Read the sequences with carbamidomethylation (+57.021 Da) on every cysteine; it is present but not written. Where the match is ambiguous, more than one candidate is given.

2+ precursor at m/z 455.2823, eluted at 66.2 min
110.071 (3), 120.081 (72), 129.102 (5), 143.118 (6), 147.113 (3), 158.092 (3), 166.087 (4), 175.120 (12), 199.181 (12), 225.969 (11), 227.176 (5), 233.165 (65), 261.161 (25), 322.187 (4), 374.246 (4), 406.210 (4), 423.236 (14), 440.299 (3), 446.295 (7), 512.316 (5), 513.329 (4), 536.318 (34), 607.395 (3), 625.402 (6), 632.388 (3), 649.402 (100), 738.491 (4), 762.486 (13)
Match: FLLLTFR - 0.99
Elemental formula: C46H72N10O9 | Theoretical neutral mass: 908.5484 Da | Intensity explained: 85% | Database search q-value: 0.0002 | Protein match: COMM domain-containing protein 6 (SMAX5B_018182, A0A2U9CCJ8) | Residues the ladder does not order: none
Fragment ions:
649.40	y5
120.08	imm F
233.17	a2
536.32	y4
261.16	b2
423.24	y3
762.49	y6
199.18	LL-28 internal
175.12	y1
227.18	LL internal
322.19	y2
406.21	y3-17
374.25	b3
158.09	y1-17

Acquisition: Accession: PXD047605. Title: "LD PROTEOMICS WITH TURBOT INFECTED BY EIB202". This one is from Scophthalmus maximus. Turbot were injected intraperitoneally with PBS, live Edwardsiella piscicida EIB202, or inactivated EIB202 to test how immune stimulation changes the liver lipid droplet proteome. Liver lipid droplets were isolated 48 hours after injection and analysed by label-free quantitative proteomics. Sample details: material: liver lipid droplets; time: 48 hours post-injection; treatment: PBS injection (control). Peptides were generated by digestion with trypsin. Note that the data were acquired on Q Exactive HF with HCD fragmentation.